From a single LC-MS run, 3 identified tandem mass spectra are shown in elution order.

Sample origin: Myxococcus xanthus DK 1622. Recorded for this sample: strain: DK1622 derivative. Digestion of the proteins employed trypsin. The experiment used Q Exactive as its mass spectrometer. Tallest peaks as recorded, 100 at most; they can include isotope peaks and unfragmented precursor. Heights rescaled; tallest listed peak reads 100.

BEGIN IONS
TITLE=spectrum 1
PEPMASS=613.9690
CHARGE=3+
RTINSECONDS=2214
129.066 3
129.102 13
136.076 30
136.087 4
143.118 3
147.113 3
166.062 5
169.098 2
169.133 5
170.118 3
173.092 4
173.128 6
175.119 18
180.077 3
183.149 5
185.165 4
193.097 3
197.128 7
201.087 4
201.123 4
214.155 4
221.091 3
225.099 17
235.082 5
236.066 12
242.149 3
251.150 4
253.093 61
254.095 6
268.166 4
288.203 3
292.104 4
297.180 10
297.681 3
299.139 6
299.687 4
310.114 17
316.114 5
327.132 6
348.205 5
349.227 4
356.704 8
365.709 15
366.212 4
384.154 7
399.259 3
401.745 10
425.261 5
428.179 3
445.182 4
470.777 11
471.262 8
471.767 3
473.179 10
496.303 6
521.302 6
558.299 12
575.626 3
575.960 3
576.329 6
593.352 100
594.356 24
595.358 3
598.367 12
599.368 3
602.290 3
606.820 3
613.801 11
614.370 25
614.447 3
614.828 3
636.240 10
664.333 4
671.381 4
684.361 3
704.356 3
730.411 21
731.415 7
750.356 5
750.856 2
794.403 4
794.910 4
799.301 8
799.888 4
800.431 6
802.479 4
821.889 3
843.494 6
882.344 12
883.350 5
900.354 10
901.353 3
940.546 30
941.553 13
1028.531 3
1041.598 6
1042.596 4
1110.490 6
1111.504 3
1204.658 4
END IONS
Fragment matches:
imm Y: 136.076
internal-PA: 169.098
y1: 175.119
internal-GY-CO: 193.097
internal-GY: 221.091
a2: 225.099
b2-H2O: 235.082
internal-IH: 251.150
b2: 253.093
b2 isotope: 254.095
y2: 288.203
b3-H2O: 292.104
y5^2+: 297.180
y5^2+ isotope: 297.681
internal-YY-CO: 299.139
b3: 310.114
internal-YY: 327.132
internal-PIH: 348.205
y6^2+: 365.709
y6^2+ isotope: 366.212
internal-GYY: 384.154
y3: 425.261
internal-YYT: 428.179
a4: 445.182
y8^2+: 470.777
b4: 473.179
y4: 496.303
y9^2+: 521.302
y14^3+: 575.626
y14^3+ isotope: 575.960
y5-NH3: 576.329
y5: 593.352
y5 isotope: 594.356
y5 2nd isotope: 595.358
b5: 636.240
y11^2+: 684.361
y6: 730.411
y6 isotope: 731.415
y13^2+: 794.403
y13^2+ isotope: 794.910
b6: 799.301
y7: 843.494
b7-H2O: 882.344
b7-H2O isotope: 883.350
b7: 900.354
b7 isotope: 901.353
y8: 940.546
y8 isotope: 941.553
y9: 1041.598
y9 isotope: 1042.596
b9: 1110.490
y10: 1204.658
Leading candidate: DHGYYYTPIHPAHLR (confidence 99%)
Theoretical neutral mass: 1838.8853 Da | From protein: Peptidase, M16 (Pitrilysin) family (MXAN_5035, Q1D2D3)

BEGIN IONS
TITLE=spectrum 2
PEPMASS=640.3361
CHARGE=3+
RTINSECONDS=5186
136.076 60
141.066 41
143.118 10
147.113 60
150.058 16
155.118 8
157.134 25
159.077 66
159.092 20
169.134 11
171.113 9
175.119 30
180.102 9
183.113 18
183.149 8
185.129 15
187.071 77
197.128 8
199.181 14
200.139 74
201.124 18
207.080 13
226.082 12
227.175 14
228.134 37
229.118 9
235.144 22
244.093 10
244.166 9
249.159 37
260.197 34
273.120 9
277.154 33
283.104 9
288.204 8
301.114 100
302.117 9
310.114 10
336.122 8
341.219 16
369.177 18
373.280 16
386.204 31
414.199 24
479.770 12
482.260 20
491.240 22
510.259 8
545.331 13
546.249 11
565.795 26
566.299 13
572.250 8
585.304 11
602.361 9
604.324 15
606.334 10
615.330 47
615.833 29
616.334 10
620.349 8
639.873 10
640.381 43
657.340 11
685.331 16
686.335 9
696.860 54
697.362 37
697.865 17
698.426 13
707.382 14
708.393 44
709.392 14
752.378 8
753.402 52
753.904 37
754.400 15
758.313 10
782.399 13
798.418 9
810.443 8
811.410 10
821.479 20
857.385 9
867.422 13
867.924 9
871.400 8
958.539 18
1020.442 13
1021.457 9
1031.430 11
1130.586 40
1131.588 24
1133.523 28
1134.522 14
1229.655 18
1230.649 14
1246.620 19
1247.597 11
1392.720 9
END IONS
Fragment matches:
imm Y: 136.076
y1: 147.113
a2: 159.077
b2: 187.071
internal-IL-CO: 199.181
internal-NI-CO: 200.139
internal-DI-CO: 201.124
internal-EN-H2O: 226.082
internal-IL: 227.175
internal-NI: 228.134
internal-DI: 229.118
internal-EN: 244.093
internal-LY-CO: 249.159
y2: 260.197
a3: 273.120
internal-LY: 277.154
b3-H2O: 283.104
b3: 301.114
b3 isotope: 302.117
internal-GDH: 310.114
internal-YGD: 336.122
internal-NIL: 341.219
y3: 373.280
a4: 386.204
b4: 414.199
y8^2+: 479.770
b5-NH3: 510.259
y5: 545.331
y10^2+: 565.795
y10^2+ isotope: 566.299
y11^2+: 615.330
y11^2+ isotope: 615.833
y11^2+ 2nd isotope: 616.334
y12^2+: 696.860
y12^2+ isotope: 697.362
y12^2+ 2nd isotope: 697.865
y6: 708.393
y6 isotope: 709.392
y13^2+: 753.402
y13^2+ isotope: 753.904
y13^2+ 2nd isotope: 754.400
y7: 821.479
y8: 958.539
y10: 1130.586
y10 isotope: 1131.588
y11: 1229.655
y11 isotope: 1230.649
y12: 1392.720
Leading candidate: GENILYVGDHIYGDILK (confidence 99%)
Theoretical neutral mass: 1917.9836 Da | From protein: HAD superfamily (Subfamily IG) hydrolase, 5'-nucleotidase (MXAN_3709, Q1D628)

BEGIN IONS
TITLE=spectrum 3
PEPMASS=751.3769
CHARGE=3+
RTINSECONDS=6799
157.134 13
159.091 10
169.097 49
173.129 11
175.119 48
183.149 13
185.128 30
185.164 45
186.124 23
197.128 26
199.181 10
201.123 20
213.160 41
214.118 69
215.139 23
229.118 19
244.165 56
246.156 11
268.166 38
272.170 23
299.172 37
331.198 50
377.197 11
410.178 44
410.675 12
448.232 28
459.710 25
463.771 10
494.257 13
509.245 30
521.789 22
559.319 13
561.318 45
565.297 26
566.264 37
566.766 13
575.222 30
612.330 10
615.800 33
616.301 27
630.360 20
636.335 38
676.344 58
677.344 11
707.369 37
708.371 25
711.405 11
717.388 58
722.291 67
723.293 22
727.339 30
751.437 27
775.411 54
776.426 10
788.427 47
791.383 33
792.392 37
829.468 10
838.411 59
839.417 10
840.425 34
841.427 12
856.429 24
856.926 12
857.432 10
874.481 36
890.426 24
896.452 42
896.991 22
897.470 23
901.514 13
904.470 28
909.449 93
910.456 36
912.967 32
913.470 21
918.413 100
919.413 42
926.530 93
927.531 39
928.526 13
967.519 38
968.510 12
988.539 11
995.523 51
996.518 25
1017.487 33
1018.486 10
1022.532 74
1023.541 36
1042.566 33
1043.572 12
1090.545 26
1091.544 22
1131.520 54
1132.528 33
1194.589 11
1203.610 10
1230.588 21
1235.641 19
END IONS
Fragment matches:
internal-AAA: 214.118
y2: 244.165
y3: 331.198
b7^2+: 410.178
b8^2+: 459.710
y4: 494.257
b9^2+: 509.245
y5: 565.297
b10^2+: 566.264
b10^2+ isotope: 566.766
b5: 575.222
b11^2+: 615.800
b11^2+ isotope: 616.301
y6: 636.335
y7: 707.369
y7 isotope: 708.371
y14^2+: 717.388
b6: 722.291
b6 isotope: 723.293
y8: 838.411
y8 isotope: 839.417
y9: 909.449
y9 isotope: 910.456
b8: 918.413
b8 isotope: 919.413
b9: 1017.487
b9 isotope: 1018.486
y10: 1022.532
y10 isotope: 1023.541
b10: 1131.520
b10 isotope: 1132.528
b11: 1230.588
y12: 1235.641
Leading candidate: MRGDDFPVVNVLAMAAAYSPK (confidence 99%)
Theoretical neutral mass: 2251.1129 Da | From protein: Esterase (MXAN_4392, Q1D458)